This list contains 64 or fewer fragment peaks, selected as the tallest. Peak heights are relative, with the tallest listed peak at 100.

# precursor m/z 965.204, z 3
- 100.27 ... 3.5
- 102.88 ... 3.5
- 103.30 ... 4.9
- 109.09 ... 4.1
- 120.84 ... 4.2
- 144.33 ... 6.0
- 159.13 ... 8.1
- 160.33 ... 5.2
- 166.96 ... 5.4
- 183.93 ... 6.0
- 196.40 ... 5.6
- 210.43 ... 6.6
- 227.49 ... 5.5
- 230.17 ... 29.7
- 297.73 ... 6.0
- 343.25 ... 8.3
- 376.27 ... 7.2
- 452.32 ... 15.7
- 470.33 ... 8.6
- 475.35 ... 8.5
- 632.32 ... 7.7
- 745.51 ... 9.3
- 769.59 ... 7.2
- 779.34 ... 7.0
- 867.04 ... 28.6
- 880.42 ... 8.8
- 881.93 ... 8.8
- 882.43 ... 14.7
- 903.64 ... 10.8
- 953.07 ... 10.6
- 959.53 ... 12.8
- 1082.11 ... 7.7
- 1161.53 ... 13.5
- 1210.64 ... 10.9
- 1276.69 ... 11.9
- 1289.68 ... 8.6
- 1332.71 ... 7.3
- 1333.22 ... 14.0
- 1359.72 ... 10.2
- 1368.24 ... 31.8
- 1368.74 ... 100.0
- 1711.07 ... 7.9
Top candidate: [TMT6plex]-LC[Carbamidomethyl]EVEEGDK[TMT6plex]EDIDK[TMT6plex]AVK[TMT6plex]
Posterior probability: 0.99
Modifications: a TMT 6/10/11-plex tag on the N-terminus, carbamidomethylation on C2, a TMT 6/10/11-plex tag on K9, a TMT 6/10/11-plex tag on K14 and a TMT 6/10/11-plex tag on K17; Matched intensity: 37%; Backbone bonds with an ion: 9 of 16; Protein: Aldehyde dehydrogenase domain-containing protein (ALDH1A1, A0ABI7Y9T4); Precursor neutral mass: 2892.590 Da
Peak labels:
- whole tag, 230.17
- b1, 343.25
- y1, 376.27
- y4^2, 452.32
- y2, 475.35
- b3, 632.32
- y9^2, 867.04
- b11^2, 881.93
- b11^2 13C, 882.43
- y4, 903.64
- y11^2, 953.07
- precursor-NH3^3, 959.53
- y13^2, 1082.11
- b8, 1161.53

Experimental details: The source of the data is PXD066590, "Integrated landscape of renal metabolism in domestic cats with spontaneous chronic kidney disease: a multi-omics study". The sample material stems from Felis catus. Tissue bead-beaten in RIPA, spiked with beta-lactoglobulin, reduced, alkylated, acetone precipitated, trypsin/Lys-C digested, TMT 6-plex labelled, pooled, RP and SCX cleaned; nanoLC-MS/MS on Orbitrap Fusion Lumos, three injections per TMT set. The sample: material: kidney cortex. Cleaved with trypsin. Analysis was carried out on Orbitrap Fusion Lumos.